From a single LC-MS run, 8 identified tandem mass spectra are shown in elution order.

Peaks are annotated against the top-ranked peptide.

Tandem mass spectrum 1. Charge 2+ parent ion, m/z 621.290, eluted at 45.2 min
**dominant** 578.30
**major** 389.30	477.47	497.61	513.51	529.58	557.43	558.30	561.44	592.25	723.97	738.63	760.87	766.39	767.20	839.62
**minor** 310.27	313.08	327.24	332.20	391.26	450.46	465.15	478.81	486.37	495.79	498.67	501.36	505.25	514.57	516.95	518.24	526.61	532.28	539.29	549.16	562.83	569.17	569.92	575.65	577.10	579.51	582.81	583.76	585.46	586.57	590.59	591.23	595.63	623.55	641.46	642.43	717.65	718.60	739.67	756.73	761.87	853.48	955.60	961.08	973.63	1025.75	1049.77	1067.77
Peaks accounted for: 389.30 y3+ +TIR, 738.63 y6+ +HPD, 839.62 y7+ +T, 1025.75 y9+ +DA, 513.51 y9++, 332.20 b3+ +SED, 641.46 b6+ +ATH, 853.48 b8+ +PD, 1067.77 b10+ +TI, 486.37 b5-H2O+ or y4-H2O+, 739.67 y6+ 13C
Leading candidate: SEDATHPDTIR 95%
Bond coverage: 7 of 10

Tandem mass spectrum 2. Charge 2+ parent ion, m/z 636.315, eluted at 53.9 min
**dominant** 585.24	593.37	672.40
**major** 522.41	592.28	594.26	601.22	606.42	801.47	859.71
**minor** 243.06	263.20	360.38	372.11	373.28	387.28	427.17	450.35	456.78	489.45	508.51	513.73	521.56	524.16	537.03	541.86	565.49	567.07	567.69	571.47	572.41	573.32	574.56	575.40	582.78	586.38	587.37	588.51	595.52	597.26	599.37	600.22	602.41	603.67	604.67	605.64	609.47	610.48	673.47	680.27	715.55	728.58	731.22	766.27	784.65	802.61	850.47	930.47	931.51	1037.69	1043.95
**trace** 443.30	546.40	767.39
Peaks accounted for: 360.38 y3+ +NAR, 585.24 y5+ +PQ, 672.40 y6+ +S, 801.47 y7+ +E, 930.47 y8+ +E, 522.41 y9++ +L, 600.22 b5+, 443.30 a4+, 586.38 y5+ 13C, 673.47 y6+ 13C, 802.61 y7+ 13C, 931.51 y8+ 13C
Leading candidate: EVLEESPQNAR 99%
Bond coverage: 6 of 10

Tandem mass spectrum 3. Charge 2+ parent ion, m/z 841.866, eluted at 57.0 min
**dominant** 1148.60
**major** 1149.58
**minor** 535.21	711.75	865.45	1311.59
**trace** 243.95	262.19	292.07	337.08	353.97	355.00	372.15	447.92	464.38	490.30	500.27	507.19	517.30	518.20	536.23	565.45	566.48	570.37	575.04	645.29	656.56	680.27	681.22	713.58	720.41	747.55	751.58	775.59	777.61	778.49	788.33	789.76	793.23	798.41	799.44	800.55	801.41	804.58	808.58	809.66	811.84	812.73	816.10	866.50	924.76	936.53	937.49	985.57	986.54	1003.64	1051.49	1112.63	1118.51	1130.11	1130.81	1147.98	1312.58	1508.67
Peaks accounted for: 262.19 y2+ +SR, 565.45 y5+ +TTT, 680.27 y6+ +D, 751.58 y7+ +A, 865.45 y9+ +GG, 936.53 y10+ +A, 1051.49 y11+ +D, 1148.60 y12+ +P, 575.04 y12++, 1311.59 y13+ +Y, 656.56 y13++, 720.41 y14++ +Q, 372.15 b3+ +DQQ, 535.21 b4+ +Y, 1118.51 b11+, 1508.67 b15+, 801.41 b7-NH3+, 711.75 y14-H2O++ or y14-NH3++, 536.23 b4+ 13C, 566.48 y5+ 13C, 681.22 y6+ 13C, 866.50 y9+ 13C, 937.49 y10+ 13C, 1149.58 y12+ 13C, 1312.58 y13+ 13C
Leading candidate: DQQYPDAGGADTTTSR 99%
Bond coverage: 11 of 15
Protein: Cysteine-rich transmembrane domain-containing protein (CFC21_110050, A0A9R1NDJ0)
Position in protein: 36-51

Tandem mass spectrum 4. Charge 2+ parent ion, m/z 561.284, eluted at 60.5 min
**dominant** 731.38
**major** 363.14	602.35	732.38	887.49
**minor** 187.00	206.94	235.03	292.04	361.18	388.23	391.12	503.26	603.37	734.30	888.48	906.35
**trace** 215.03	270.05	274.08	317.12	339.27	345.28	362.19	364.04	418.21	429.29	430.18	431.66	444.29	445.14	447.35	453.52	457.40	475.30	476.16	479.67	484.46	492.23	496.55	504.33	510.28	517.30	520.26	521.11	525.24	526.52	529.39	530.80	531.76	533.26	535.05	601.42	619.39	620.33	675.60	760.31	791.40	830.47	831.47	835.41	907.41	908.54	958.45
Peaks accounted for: 317.12 y3+ +AAR, 388.23 y4+ +A, 503.26 y5+ +D, 602.35 y6+ +V, 731.38 y7+ +E, 830.47 y8+ +V, 887.49 y9+ +G, 444.29 y9++, 958.45 y10+ +A, 235.03 b2+ +YA, 292.04 b3+ +G, 391.12 b4+ +V, 520.26 b5+ +E, 619.39 b6+ +V, 734.30 b7+ +D, 274.08 b3-H2O+, 363.14 a4+, 492.23 a5+, 504.33 y5+ 13C, 603.37 y6+ 13C, 732.38 y7+ 13C, 831.47 y8+ 13C, 888.48 y9+ 13C
Leading candidate: YAGVEVDAAAR 99%
Bond coverage: 8 of 10

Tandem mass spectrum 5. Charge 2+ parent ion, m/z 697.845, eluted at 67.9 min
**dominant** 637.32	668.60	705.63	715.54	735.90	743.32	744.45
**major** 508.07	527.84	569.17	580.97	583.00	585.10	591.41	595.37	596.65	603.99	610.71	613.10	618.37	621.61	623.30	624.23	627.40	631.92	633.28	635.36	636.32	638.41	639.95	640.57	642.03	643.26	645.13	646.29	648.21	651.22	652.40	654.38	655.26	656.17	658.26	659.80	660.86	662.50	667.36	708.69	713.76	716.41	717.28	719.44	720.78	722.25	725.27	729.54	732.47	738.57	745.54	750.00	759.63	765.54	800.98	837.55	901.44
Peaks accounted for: 508.07 y4+, 645.13 b6+
Leading candidate: LVDETSLEVM(+15.99)SR 90%
Bond coverage: 2 of 11

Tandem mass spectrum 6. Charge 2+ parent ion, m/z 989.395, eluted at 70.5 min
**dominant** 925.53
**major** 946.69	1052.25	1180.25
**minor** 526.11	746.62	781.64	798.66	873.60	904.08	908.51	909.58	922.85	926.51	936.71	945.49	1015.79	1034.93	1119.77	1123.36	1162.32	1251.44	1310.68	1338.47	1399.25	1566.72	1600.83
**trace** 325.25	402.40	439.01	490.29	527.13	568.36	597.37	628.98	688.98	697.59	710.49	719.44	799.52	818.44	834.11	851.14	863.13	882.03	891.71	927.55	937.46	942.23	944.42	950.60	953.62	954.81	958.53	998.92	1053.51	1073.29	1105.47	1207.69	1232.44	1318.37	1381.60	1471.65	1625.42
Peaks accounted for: 1052.25 y9+, 1123.36 y10+ +A, 1180.25 y11+ +G, 1251.44 y12+ +A, 1338.47 y13+ +S, 1566.72 y15+ +NN, 526.11 b5+, 798.66 b8+ +NSA, 1471.65 b15+, 1600.83 b16+ +E, 1162.32 y11-H2O+, 710.49 b7-NH3+, 908.51 b10-H2O+, 909.58 b10-NH3+, 527.13 b5+ 13C
Leading candidate: LNALNNSAGAADDDEEDDE 99%
Bond coverage: 9 of 18
Protein: Large ribosomal subunit protein uL18 C-terminal eukaryotes domain-containing protein (LOC123104893, A0A3B6KP24)
Position in protein: 289-307

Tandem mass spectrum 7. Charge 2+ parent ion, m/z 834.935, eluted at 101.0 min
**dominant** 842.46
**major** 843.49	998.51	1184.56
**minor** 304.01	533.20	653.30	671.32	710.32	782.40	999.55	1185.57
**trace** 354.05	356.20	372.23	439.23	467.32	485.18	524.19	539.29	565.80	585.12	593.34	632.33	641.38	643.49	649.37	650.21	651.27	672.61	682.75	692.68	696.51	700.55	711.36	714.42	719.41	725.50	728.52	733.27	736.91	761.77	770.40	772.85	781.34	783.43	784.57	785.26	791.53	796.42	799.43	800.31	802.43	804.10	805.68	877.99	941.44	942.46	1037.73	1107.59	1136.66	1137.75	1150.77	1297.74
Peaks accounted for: 304.01 y2+ +ER, 533.20 y5+ +GGD, 632.33 y6+ +V, 842.46 y8+ +PL, 941.44 y9+ +V, 998.51 y10+ +G, 1184.56 y11+ +W, 1297.74 y12+ +I, 649.37 y12++, 770.40 y14++ +EL, 372.23 b3+ +EEL, 485.18 b4+ +I, 671.32 b5+ +W, 1136.66 b10+, 354.05 b3-H2O+, 467.32 b4-H2O+, 653.30 b5-H2O+, 710.32 b6-H2O+, 799.43 a7+, 843.49 y8+ 13C, 942.46 y9+ 13C, 999.55 y10+ 13C, 1137.75 b10+ 13C, 1185.57 y11+ 13C
Leading candidate: EELIWGVPLVGGDER 99%
Bond coverage: 9 of 14

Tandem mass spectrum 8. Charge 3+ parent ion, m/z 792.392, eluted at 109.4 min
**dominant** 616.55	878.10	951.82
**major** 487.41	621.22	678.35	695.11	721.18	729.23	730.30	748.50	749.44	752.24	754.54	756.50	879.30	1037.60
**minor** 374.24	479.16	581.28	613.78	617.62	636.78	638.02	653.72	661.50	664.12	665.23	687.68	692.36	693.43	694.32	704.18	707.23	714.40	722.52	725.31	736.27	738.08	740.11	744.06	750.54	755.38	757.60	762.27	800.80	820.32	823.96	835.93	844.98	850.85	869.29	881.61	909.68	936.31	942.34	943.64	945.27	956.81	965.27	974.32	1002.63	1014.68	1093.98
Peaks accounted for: 374.24 y3+ +AQR, 487.41 y4+ +L, 616.55 y5+ +E, 729.23 y6+ +L, 721.18 y14++, 878.10 y18++, 951.82 y19++ +F, 621.22 b5+, 678.35 b6+ +G, 820.32 b8+ +AA, 823.96 b17++, 945.27 b19++ +LE, 617.62 y5+ 13C
Leading candidate: DAWTFGAADPNSGTAALLELAQR 90%
Bond coverage: 9 of 22

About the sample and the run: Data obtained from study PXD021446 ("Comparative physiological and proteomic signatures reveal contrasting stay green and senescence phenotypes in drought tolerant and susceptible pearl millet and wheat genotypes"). The study covers Triticum aestivum and [Pennisetum] glaucum subsp. monodii. Experimental condition: extract: total protein, SDS-PAGE pre-fractionated, in-gel tryptic digest. enzyme=trypsin. Instrument: LTQ Orbitrap Elite, CID. Fragment masses are of low resolution, good to about 0.5 m/z.